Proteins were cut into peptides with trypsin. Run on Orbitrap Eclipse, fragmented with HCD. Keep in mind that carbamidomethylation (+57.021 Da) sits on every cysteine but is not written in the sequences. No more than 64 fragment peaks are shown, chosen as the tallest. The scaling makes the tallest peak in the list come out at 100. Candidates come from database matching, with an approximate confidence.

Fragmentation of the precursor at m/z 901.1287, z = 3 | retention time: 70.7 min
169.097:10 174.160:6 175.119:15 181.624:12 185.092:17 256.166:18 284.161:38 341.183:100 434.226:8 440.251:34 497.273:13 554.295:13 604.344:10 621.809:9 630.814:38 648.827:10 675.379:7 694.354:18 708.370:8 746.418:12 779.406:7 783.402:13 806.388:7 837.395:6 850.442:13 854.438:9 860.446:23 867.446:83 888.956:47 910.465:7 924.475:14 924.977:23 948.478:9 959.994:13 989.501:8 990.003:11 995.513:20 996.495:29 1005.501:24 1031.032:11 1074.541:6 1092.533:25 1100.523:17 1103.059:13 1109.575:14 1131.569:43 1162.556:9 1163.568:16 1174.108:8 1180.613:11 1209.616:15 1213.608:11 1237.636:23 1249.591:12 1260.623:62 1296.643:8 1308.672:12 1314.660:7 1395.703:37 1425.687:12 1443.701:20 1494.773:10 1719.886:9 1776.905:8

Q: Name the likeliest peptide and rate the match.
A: (ac)-AAVGVGGSAAAAGPGAVSAGALEPGSATAAHR
P(correct): 99%

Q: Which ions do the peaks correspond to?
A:
y1	175.119
b2	185.092
a3	256.166
b3	284.161
b4	341.183
y9(2+)	434.226
b5	440.251
b6	497.273
b7	554.295
b9-H2O	694.354
b10	783.402
b11	854.438
y19(2+)	860.446
y9	867.446
y20(2+)	888.956
y21(2+)	924.475
y21(2+) isotope	924.977
y22(2+)	959.994
y23(2+)	995.513
y10	996.495
y24(2+)	1031.032
y25(2+)	1074.541
y26(2+)	1103.059
y11	1109.575
y27(2+)	1131.569
y12	1180.613
y29(2+)	1209.616
y13	1237.636
y14	1308.672
y15	1395.703
y16	1494.773
y19	1719.886
y20	1776.905

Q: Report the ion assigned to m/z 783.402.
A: Peak at m/z 783.402, assigned b10: the first 10 residues (AAVGVGGSAA), charge 1+.

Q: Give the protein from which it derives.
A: Solute carrier family 35 member A2 (Slc35a2, Q99PG7), residues 2 to 33 (not unique: other genes encoding it, 1).